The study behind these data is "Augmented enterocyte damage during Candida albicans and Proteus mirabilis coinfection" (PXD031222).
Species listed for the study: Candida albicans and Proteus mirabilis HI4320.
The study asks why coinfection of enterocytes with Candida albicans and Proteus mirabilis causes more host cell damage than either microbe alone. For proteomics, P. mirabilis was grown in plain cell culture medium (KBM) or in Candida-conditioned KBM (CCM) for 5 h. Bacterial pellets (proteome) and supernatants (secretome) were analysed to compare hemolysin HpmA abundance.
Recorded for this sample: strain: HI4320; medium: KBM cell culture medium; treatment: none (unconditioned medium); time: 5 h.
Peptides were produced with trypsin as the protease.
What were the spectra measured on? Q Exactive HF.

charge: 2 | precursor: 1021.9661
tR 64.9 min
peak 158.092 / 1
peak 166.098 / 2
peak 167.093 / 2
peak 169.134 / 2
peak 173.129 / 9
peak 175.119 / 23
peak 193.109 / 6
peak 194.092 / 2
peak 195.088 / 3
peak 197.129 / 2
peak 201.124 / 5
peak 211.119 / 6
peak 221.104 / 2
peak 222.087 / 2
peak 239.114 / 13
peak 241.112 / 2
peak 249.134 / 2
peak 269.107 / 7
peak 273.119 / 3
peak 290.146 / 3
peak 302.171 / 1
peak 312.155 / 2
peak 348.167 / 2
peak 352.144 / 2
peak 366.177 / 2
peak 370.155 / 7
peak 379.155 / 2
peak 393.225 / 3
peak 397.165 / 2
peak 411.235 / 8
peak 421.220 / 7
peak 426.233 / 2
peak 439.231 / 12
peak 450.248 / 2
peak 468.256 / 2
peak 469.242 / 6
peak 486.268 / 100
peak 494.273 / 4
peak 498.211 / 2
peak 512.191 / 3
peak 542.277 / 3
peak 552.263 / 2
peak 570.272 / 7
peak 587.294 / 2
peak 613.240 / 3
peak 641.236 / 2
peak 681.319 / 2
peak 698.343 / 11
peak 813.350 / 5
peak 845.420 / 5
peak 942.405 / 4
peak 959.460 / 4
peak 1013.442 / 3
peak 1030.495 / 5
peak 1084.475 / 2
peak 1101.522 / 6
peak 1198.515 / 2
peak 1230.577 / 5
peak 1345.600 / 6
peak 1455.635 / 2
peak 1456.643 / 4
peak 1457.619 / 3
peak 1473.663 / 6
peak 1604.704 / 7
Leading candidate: TVTHMQDEAANFPDPVDR (confident)
Modified residues: none; Theoretical neutral mass: 2041.9164 Da; Precursor error: +0.6 ppm; Backbone bonds with an ion: 13 of 17; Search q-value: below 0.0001; Protein match: RNA polymerase-binding transcription factor DksA (dksA, B4EUD7); Protein positions: 58-75; Taxon: Proteus mirabilis; Neutral mass: 2041.918 Da; Stretches of unproven order: T1-V2, Q6-D7, P13-D14, P15-V16
Identified fragments:
peak 158.092 / 1 = y1-NH3
peak 166.098 / 2 = none
peak 167.093 / 2 = none
peak 169.134 / 2 = int. PV-CO
peak 173.129 / 9 = a2
peak 175.119 / 23 = y1
peak 193.109 / 6 = none
peak 194.092 / 2 = none
peak 195.088 / 3 = none
peak 197.129 / 2 = int. PV
peak 201.124 / 5 = b2
peak 211.119 / 6 = int. TH-CO
peak 221.104 / 2 = int. TH-H2O
peak 222.087 / 2 = none
peak 239.114 / 13 = int. TH
peak 241.112 / 2 = int. HM-CO
peak 249.134 / 2 = none
peak 269.107 / 7 = int. HM
peak 273.119 / 3 = y2-NH3
peak 290.146 / 3 = y2
peak 302.171 / 1 = b3
peak 312.155 / 2 = int. DPV
peak 348.167 / 2 = none
peak 352.144 / 2 = int. THM-H2O
peak 366.177 / 2 = none
peak 370.155 / 7 = int. THM
peak 379.155 / 2 = none
peak 393.225 / 3 = none
peak 397.165 / 2 = int. HMQ
peak 411.235 / 8 = a4
peak 421.220 / 7 = b4-H2O
peak 426.233 / 2 = none
peak 439.231 / 12 = b4
peak 450.248 / 2 = none
peak 468.256 / 2 = y4-H2O
peak 469.242 / 6 = y4-NH3
peak 486.268 / 100 = y4
peak 494.273 / 4 = none
peak 498.211 / 2 = int. THMQ
peak 512.191 / 3 = int. HMQD
peak 542.277 / 3 = a5
peak 552.263 / 2 = b5-H2O
peak 570.272 / 7 = b5
peak 587.294 / 2 = none
peak 613.240 / 3 = none
peak 641.236 / 2 = none
peak 681.319 / 2 = y6-NH3
peak 698.343 / 11 = y6
peak 813.350 / 5 = b7
peak 845.420 / 5 = y7
peak 942.405 / 4 = b8
peak 959.460 / 4 = y8
peak 1013.442 / 3 = b9
peak 1030.495 / 5 = y9
peak 1084.475 / 2 = b10
peak 1101.522 / 6 = none
peak 1198.515 / 2 = b11
peak 1230.577 / 5 = y11
peak 1345.600 / 6 = none
peak 1455.635 / 2 = none
peak 1456.643 / 4 = y13-NH3
peak 1457.619 / 3 = none
peak 1473.663 / 6 = y13
peak 1604.704 / 7 = y14